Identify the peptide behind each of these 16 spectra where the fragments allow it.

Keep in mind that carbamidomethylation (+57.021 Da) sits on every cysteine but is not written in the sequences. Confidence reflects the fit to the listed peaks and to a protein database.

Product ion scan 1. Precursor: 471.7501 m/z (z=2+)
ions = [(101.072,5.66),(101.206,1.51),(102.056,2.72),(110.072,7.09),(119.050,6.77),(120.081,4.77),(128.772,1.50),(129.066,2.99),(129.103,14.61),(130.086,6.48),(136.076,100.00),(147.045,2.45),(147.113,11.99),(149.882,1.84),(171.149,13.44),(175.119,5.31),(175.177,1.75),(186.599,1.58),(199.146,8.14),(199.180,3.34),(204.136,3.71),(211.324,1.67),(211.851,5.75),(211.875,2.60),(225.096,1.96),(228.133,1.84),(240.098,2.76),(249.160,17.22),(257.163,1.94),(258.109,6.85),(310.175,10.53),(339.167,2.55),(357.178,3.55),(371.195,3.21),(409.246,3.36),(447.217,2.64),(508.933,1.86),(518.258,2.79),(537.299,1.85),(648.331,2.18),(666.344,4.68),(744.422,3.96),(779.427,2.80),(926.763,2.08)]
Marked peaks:
147.113: y1
310.175: y2
409.246: y3
537.299: y4
666.344: y5
779.427: y6
129.103: y1-H2O
130.086: y1-NH3
648.331: y5-H2O
249.160: a2
228.133: internal QV
240.098: internal EQ-H2O
258.109: internal EQ
339.167: internal EQV-H2O
357.178: internal EQV
101.072: imm Q
102.056: imm E
136.076: imm Y
Leading candidate: YLEQVYK (confidence 99%)

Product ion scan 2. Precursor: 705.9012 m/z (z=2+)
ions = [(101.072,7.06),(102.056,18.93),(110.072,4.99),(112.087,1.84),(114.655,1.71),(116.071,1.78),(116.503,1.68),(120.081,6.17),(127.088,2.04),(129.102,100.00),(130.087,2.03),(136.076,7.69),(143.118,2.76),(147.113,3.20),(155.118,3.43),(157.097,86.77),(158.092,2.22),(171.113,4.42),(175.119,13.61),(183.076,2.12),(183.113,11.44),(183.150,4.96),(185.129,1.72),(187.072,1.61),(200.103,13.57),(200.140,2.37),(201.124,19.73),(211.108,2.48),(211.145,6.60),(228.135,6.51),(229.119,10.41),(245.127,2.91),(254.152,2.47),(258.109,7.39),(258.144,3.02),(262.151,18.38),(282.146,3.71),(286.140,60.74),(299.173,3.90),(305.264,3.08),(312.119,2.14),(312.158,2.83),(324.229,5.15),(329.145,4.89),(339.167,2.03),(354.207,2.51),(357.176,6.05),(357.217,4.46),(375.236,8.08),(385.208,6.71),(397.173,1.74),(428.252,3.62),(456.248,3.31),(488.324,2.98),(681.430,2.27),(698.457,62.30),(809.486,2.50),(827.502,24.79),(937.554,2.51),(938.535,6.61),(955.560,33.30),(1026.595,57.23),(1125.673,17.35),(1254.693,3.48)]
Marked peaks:
175.119: y1
262.151: y2
375.236: y3
488.324: y4
698.457: y6
827.502: y7
955.560: y8
1026.595: y9
1125.673: y10
157.097: b2
286.140: b3
385.208: b4
456.248: b5
158.092: y1-NH3
245.127: y2-NH3
681.430: y6-NH3
809.486: y7-H2O
937.554: y8-H2O
938.535: y8-NH3
129.102: a2
258.144: a3
428.252: a5
143.118: internal VA-CO
171.113: internal VA
183.113: internal IS-H2O
183.150: internal PL-CO
200.103: internal AQ
201.124: internal IS
211.108: internal VE-H2O
211.145: internal PL
229.119: internal VE
258.109: internal QE
299.173: internal VAQ
324.229: internal PLL
329.145: internal AQE
101.072: imm Q
102.056: imm E
112.087: imm R-NH3
Leading candidate: GVEVAQEPLLISR (confidence 99%)

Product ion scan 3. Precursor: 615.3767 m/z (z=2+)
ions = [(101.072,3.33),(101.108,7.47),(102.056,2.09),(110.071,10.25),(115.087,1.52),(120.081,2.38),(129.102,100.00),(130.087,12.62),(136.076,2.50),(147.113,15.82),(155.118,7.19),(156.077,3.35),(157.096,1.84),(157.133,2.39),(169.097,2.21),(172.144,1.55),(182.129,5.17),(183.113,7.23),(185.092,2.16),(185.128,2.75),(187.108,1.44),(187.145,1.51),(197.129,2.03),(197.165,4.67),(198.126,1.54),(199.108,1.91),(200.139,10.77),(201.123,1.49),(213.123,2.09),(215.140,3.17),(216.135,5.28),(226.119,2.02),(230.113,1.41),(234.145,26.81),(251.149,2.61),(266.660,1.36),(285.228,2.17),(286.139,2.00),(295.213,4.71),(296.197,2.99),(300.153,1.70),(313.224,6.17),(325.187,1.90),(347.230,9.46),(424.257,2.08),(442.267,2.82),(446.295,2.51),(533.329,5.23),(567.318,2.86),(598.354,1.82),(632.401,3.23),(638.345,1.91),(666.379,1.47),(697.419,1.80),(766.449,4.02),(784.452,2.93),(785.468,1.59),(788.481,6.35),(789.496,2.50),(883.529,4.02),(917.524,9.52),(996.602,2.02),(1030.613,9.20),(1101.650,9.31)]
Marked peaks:
147.113: y1
234.145: y2
347.230: y3
446.295: y4
533.329: y5
632.401: y6
788.481: y8
917.524: y9
1030.613: y10
1101.650: y11
200.139: b2
313.224: b3
442.267: b4
598.354: b6
697.419: b7
784.452: b8
883.529: b9
996.602: b10
129.102: y1-H2O
130.087: y1-NH3
216.135: y2-H2O
182.129: b2-H2O
183.113: b2-NH3
295.213: b3-H2O
296.197: b3-NH3
424.257: b4-H2O
766.449: b8-H2O
101.108: a1
172.144: a2
285.228: a3
157.096: internal GV
157.133: internal AI-CO
169.097: internal VS-H2O
185.128: internal AI
187.108: internal VS
201.123: internal LS
286.139: internal EGV
300.153: internal IEG
102.056: imm E
Leading candidate: KAIEGVVSVLSK (confidence 99%)

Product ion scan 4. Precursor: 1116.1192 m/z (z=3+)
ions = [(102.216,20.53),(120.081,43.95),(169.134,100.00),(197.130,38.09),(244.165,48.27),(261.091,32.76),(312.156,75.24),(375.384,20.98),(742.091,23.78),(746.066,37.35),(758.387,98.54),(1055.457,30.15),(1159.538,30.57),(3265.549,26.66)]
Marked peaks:
244.165: y2
758.387: y7
1159.538: y11
261.091: b2
169.134: internal PV-CO
197.130: internal PV
312.156: internal PVD
120.081: imm F
Leading candidate: MEFDFGQNDDDNDGEPVDFSGQEPVGTCPK (confidence 60%)

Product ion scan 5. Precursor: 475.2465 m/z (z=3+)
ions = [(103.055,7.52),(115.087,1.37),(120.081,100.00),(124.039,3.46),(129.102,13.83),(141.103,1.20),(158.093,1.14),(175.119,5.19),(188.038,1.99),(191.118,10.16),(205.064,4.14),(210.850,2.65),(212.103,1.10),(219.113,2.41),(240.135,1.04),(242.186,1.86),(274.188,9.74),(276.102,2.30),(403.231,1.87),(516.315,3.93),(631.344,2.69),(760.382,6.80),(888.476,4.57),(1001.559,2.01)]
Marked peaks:
175.119: y1
274.188: y2
403.231: y3
516.315: y4
631.344: y5
760.382: y6
888.476: y7
1001.559: y8
219.113: b2
158.093: y1-NH3
191.118: a2
205.064: internal GM(+15.99)
242.186: internal LK
276.102: internal AGM(+15.99)
120.081: imm F
Leading candidate: FAGM(+15.99)LKEDIEVR (confidence 99%)

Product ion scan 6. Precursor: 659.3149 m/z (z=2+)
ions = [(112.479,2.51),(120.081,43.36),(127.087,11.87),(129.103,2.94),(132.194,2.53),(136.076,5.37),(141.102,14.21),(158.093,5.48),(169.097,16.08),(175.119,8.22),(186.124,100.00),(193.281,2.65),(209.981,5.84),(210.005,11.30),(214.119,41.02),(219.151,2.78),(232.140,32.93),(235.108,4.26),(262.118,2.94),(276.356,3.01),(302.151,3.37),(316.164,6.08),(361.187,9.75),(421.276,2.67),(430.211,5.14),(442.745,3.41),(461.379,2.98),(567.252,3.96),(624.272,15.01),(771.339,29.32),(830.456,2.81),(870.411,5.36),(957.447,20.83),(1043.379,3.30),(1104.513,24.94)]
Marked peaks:
175.119: y1
232.140: y2
567.252: y5
624.272: y6
771.339: y7
870.411: y8
957.447: y9
1104.513: y10
214.119: b2
361.187: b3
158.093: y1-NH3
430.211: b4-H2O
186.124: a2
235.108: internal FS
262.118: internal FGG
120.081: imm F
136.076: imm Y
Leading candidate: NVFSVFGGYDGR (confidence 99%)

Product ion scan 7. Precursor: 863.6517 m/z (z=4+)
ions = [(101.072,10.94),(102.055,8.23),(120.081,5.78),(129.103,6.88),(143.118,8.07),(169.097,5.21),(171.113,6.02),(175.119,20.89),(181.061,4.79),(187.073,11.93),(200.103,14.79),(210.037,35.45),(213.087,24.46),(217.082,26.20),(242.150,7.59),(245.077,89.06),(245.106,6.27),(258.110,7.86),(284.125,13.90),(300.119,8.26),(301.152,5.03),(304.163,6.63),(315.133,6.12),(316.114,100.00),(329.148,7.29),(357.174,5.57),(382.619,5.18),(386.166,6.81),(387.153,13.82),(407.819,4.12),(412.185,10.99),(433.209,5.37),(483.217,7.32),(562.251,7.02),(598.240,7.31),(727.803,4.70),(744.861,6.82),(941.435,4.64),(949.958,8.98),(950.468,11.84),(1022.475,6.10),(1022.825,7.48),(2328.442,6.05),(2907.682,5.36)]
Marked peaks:
175.119: y1
304.163: y2
433.209: y3
562.251: y4
744.861: y12++
949.958: y16++
1022.475: y28+++
245.077: b2
316.114: b3
387.153: b4
941.435: y16-NH3++
217.082: a2
143.118: internal AV-CO
169.097: internal AP
171.113: internal AV
187.073: internal DA
200.103: internal AQ
213.087: internal PD
258.110: internal ADA
284.125: internal APD
315.133: internal DAQ
329.148: internal EAQ
386.166: internal DAQA
412.185: internal PDAQ
483.217: internal PDAQA
101.072: imm Q
102.055: imm E
950.468: y16++ iso1
Leading candidate: DEAAPDAQADAVEAQAPVVDAVEEARRDEEER (confidence 90%)

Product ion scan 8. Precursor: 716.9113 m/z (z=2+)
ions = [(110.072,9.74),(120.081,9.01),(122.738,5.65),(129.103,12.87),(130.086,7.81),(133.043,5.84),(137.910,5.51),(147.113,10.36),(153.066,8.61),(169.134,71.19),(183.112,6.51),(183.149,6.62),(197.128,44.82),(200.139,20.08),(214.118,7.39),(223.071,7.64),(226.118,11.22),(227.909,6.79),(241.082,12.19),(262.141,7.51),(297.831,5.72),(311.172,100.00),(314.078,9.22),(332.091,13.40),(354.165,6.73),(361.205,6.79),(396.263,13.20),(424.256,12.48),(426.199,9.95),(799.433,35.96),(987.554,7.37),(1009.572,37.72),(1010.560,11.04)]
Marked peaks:
147.113: y1
799.433: y7
1009.572: y9
197.128: b2
311.172: b3
424.256: b4
129.103: y1-H2O
130.086: y1-NH3
169.134: a2
396.263: a4
214.118: internal VN
226.118: internal PQ
426.199: internal PQAE
Leading candidate: PVNLPLPQAENLK (confidence 90%)

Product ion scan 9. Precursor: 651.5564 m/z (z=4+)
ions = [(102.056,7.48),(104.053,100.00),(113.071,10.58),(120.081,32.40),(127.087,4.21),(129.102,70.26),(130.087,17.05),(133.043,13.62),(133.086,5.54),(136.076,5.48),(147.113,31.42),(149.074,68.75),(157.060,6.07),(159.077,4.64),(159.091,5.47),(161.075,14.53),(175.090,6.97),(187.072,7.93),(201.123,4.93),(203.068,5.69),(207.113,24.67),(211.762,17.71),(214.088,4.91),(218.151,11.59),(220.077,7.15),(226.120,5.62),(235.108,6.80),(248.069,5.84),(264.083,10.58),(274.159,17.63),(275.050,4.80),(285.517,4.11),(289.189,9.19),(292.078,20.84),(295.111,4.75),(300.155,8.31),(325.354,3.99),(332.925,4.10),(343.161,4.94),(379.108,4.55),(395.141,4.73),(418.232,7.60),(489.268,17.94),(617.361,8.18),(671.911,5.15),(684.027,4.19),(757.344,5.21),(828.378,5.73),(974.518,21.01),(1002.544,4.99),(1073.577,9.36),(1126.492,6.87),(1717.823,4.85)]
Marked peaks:
147.113: y1
218.151: y2
289.189: y3
418.232: y4
489.268: y5
617.361: y6
974.518: y9
1073.577: y10
292.078: b2
379.108: b3
129.102: y1-H2O
130.087: y1-NH3
201.123: y2-NH3
264.083: a2
159.077: internal DA-CO
187.072: internal DA
203.068: internal SD
207.113: internal SF-CO
220.077: internal CS-CO
235.108: internal SF
248.069: internal CS
295.111: internal FM(+15.99)
300.155: internal LDA
343.161: internal AEAA
395.141: internal CSF
102.056: imm E
104.053: imm M
120.081: imm F
133.043: imm C(cam)
Leading candidate: MCSFM(+15.99)SDDKLDALVDELKAEAAK (confidence 90%)

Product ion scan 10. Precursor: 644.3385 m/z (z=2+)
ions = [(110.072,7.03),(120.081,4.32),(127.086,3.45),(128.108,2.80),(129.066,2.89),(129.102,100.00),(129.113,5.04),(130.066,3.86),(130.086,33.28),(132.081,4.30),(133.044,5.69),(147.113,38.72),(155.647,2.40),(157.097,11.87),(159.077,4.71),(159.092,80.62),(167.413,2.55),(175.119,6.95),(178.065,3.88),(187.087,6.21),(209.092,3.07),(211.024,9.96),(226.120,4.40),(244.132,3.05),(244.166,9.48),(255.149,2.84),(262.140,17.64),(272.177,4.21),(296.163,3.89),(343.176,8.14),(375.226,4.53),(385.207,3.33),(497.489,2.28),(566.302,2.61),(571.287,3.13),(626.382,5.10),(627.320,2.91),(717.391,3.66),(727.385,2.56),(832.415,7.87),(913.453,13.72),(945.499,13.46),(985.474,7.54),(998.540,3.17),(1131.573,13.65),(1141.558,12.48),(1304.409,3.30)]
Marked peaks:
147.113: y1
262.140: y2
375.226: y3
717.391: y6
832.415: y7
945.499: y8
1131.573: y9
157.097: b2
343.176: b3
571.287: b5
727.385: b6
913.453: b8
1141.558: b10
130.086: y1-NH3
244.132: y2-H2O
129.102: a2
129.113: imm R
159.092: imm W
Leading candidate: GVWLDRGELDK (confidence 99%)

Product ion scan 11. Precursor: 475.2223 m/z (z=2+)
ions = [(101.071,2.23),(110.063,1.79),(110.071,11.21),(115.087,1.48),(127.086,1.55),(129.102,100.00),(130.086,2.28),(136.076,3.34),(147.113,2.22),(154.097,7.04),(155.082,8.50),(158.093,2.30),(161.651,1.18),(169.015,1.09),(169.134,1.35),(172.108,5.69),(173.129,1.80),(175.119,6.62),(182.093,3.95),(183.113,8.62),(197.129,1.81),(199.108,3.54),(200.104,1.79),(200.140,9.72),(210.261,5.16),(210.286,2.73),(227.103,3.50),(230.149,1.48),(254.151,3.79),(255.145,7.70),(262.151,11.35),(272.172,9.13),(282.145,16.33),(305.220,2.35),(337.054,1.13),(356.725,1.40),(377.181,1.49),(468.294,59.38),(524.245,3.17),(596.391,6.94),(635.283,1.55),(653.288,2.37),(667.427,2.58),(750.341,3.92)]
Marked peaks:
175.119: y1
262.151: y2
377.181: y3
524.245: y4
653.288: y5
750.341: y6
200.104: b2
158.093: y1-NH3
635.283: y5-H2O
182.093: b2-H2O
101.071: a1
172.108: a2
Leading candidate: QAPEFDSR (confidence 90%)

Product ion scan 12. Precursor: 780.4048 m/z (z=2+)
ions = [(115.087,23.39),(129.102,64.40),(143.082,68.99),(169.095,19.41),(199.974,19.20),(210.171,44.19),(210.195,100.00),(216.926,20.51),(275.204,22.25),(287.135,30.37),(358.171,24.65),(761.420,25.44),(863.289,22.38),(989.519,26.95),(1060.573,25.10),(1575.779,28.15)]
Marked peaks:
761.420: y8
989.519: y10
1060.573: y11
143.082: b2
358.171: b5
129.102: y1-H2O
115.087: a2
287.135: internal AASG
Leading candidate: AAASGAAADLSAAADKAK (confidence 90%)

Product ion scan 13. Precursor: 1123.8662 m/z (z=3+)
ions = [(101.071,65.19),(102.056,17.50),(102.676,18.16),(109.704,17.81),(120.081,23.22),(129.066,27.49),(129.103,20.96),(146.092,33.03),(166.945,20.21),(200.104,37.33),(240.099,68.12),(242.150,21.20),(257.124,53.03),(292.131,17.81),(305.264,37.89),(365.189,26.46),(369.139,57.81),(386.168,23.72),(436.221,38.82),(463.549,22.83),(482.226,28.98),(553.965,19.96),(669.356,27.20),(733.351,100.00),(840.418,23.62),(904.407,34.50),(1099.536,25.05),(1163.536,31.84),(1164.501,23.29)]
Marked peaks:
365.189: y3
436.221: y4
733.351: y7
904.407: y9
1163.536: y12
257.124: b2
386.168: b3
129.103: y1-H2O
669.356: y7-CH4SO
840.418: y9-CH4SO
1099.536: y12-CH4SO
240.099: b2-NH3
369.139: b3-NH3
482.226: b4-NH3
101.071: a1
129.066: internal AG
200.104: internal AQ
242.150: internal QL
292.131: internal QY
102.056: imm E
120.081: imm F
Leading candidate: QQEIFAQTMQQLQAAAQQYSTAGNPAEAM(+15.99)AK (confidence 60%)

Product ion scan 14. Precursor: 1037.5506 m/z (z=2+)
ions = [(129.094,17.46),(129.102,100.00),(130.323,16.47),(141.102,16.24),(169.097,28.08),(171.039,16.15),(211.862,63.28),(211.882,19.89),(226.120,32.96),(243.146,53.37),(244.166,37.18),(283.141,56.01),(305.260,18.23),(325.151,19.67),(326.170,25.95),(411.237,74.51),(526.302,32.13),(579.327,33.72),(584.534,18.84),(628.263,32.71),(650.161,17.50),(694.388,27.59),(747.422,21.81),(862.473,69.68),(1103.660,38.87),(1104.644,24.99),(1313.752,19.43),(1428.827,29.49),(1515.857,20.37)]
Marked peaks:
244.166: y2
526.302: y5
694.388: y7
862.473: y9
1103.660: y11
1428.827: y14
1515.857: y15
411.237: y4-H2O
1313.752: y13-H2O
283.141: b4-H2O
628.263: b9-H2O
326.170: internal PLD
579.327: internal PAPANK
Leading candidate: AGATGSGGSPLDLKPAPAPANKP (confidence 90%)

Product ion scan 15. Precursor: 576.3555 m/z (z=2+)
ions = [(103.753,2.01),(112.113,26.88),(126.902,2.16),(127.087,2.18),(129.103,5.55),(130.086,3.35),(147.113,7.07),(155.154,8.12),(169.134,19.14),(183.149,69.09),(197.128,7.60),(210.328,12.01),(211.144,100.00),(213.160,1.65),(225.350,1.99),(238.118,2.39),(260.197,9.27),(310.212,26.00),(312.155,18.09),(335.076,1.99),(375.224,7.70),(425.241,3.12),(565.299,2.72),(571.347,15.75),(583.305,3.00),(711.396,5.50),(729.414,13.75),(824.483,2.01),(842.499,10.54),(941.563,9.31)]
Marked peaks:
147.113: y1
260.197: y2
842.499: y7
941.563: y8
211.144: b2
310.212: b3
129.103: y1-H2O
130.086: y1-NH3
824.483: y7-H2O
183.149: a2
169.134: internal PV-CO
197.128: internal PV
583.305: internal PEKVE
Leading candidate: LPVPEKVELK (confidence 90%)

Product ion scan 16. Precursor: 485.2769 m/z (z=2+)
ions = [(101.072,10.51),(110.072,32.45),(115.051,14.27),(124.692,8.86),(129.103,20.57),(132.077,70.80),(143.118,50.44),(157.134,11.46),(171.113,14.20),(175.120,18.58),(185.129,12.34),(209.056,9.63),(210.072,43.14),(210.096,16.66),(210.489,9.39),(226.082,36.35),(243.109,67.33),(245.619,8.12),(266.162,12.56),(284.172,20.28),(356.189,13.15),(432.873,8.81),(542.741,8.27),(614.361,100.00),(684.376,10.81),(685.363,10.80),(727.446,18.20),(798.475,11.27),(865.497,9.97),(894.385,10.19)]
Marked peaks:
175.120: y1
614.361: y6
727.446: y7
243.109: b2
356.189: b3
226.082: b2-NH3
101.072: imm Q
Leading candidate: NQLPGVVSR (confidence 90%)

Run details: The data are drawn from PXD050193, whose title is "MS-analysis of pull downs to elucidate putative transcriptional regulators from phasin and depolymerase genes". Sampled organism(s): Cupriavidus necator H16. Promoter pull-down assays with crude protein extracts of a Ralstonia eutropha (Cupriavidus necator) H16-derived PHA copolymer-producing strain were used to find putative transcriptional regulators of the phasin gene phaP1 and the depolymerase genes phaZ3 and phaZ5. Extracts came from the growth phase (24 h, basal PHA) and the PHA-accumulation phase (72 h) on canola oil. Peptides were produced with trypsin as the protease. The spectra were recorded on Q Exactive HF. Fragment peaks have been charge-reduced to 1+ wherever their charge could be determined.